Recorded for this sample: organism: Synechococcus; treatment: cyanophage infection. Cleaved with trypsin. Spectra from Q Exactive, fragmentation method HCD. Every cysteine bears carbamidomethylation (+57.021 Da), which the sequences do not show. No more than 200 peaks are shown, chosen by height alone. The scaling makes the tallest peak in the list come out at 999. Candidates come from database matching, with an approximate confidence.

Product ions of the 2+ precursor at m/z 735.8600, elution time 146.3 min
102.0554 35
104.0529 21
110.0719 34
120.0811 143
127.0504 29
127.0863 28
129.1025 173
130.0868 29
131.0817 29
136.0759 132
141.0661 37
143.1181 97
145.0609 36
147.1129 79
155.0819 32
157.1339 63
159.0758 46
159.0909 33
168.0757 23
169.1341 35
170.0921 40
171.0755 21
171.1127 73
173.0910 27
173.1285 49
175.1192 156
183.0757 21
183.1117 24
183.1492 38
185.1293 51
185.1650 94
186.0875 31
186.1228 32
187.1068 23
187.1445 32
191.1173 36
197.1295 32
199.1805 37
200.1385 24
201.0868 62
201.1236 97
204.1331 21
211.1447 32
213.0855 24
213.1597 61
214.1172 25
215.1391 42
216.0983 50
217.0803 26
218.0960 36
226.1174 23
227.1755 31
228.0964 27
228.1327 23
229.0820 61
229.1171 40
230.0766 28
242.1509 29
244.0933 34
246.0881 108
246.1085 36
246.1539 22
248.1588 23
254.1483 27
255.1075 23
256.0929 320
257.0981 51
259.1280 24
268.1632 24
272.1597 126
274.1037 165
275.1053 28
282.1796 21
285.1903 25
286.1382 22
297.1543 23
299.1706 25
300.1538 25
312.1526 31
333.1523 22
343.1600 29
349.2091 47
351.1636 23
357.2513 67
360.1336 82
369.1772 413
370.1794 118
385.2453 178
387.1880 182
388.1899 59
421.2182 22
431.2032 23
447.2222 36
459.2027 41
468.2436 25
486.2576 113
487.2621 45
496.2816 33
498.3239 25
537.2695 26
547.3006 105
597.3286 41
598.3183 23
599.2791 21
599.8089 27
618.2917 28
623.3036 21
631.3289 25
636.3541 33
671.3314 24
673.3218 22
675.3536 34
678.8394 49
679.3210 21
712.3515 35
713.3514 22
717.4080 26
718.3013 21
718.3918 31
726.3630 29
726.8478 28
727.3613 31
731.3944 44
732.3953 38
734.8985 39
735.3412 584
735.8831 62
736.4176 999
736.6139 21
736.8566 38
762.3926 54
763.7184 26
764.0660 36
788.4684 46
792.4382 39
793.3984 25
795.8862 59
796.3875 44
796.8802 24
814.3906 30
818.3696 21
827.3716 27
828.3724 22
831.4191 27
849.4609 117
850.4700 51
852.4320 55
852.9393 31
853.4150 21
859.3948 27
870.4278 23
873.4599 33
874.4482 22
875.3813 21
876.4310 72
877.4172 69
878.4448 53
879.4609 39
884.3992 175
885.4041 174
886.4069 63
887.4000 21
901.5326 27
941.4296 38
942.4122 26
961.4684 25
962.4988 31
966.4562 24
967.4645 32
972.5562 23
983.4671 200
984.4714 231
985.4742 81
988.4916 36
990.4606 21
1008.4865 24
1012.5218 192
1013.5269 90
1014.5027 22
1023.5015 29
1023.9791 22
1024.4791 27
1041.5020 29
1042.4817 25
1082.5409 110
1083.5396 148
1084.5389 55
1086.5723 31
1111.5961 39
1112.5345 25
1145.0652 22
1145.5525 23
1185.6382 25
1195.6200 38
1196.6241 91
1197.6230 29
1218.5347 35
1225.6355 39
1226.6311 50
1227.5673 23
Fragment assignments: immonium M = 104.0529, immonium F = 120.0811, immonium Y = 136.0759, y1+ = 175.1192, a2+ = 218.0960, b2+ = 246.0881, b3+ = 360.1336, b4+ = 459.2027, y5+ = 636.3541, y12++ = 678.8394, y6-H2O+ = 717.4080, b7-H2O+ = 718.3013, y6-NH3+ = 718.3918, y7+ = 792.4382, y8+ = 849.4609, y8+ 13C = 850.4700, y9+ = 1012.5218, y9+ 13C = 1013.5269, y10+ = 1111.5961, y11+ = 1225.6355, y11+ 13C = 1226.6311
Leading candidate: NMNVYGGVVFSQR (confidence 0.99)
PTMs: none
Error: -2.1 ppm
Intensity explained: 13%
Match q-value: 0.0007
Observed mass: 1469.705 Da